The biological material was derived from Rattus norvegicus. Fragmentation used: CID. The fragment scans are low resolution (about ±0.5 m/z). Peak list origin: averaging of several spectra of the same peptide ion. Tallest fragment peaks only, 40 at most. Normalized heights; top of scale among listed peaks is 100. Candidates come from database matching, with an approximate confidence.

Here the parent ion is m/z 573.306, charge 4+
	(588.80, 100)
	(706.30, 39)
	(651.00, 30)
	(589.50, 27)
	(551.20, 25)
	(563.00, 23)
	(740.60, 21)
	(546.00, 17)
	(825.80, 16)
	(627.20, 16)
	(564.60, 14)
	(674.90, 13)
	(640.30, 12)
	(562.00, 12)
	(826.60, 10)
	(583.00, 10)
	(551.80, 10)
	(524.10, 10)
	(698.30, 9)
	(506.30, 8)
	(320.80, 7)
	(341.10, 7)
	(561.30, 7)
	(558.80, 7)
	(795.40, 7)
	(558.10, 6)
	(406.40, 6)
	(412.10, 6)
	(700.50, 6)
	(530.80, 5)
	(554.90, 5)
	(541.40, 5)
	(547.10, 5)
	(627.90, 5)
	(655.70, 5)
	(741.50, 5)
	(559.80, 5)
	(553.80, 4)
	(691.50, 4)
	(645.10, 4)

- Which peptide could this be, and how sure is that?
  E(-18.01)SAAADKRPTVRPSSDVTHKR
Confidence in the match: 99%
Next best: nothing close

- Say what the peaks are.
  588.80: y15+++
706.30: b20+++
651.00: y17+++
551.20: b16+++
740.60: y13++
546.00: b11-H2O++ or y14+++
825.80: b16++
627.20: y16+++ or a7
640.30: y5
698.30: y19+++
320.80: y5++
341.10: b4
406.40: b8++
412.10: b5
554.90: b11++
541.40: y4

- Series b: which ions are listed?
  b4, b5, b8, b11, b16 and b20.